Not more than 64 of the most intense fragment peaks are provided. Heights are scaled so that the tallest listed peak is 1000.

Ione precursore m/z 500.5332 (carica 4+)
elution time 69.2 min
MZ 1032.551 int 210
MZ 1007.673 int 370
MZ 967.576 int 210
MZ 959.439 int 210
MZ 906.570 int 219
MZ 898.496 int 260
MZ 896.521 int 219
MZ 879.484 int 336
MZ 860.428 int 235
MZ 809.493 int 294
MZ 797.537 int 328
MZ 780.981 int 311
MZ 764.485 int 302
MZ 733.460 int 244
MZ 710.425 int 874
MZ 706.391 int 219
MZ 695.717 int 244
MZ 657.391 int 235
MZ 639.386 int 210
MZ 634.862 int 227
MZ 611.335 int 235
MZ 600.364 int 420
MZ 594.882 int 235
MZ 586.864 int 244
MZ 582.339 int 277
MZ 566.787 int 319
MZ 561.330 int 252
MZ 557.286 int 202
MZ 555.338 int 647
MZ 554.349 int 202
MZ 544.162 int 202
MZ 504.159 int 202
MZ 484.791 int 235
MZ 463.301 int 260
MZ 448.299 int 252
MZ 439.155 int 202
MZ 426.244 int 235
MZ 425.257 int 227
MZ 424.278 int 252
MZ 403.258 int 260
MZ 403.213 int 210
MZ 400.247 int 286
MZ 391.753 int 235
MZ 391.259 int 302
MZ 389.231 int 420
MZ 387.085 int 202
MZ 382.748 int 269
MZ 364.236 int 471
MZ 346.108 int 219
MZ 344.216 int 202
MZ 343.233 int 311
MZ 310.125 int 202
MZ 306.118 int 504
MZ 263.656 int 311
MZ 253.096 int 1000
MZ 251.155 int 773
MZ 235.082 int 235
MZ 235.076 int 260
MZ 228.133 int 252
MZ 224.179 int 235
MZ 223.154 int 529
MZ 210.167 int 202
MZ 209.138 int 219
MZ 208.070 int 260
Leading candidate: DHGEPIGRGTKVILHLKE
Estimated probability: 0.60
Lower-ranked matches: something unlisted (prob. 0.40)
Identified fragments:
mz,ion
235.082,b2-18
253.096,b2
263.656,y4^2
439.155,b4
639.386,y5
780.981,y14^2

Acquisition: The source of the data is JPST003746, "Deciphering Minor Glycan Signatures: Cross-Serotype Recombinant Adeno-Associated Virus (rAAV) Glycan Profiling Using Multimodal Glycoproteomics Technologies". Sample conditions: organism: adeno-associated virus (recombinant vector); strain: AAV serotype 5; material: purified recombinant AAV vector preparation. enzyme=Asp-N. Instrument: timsTOF fleX MALDI-2.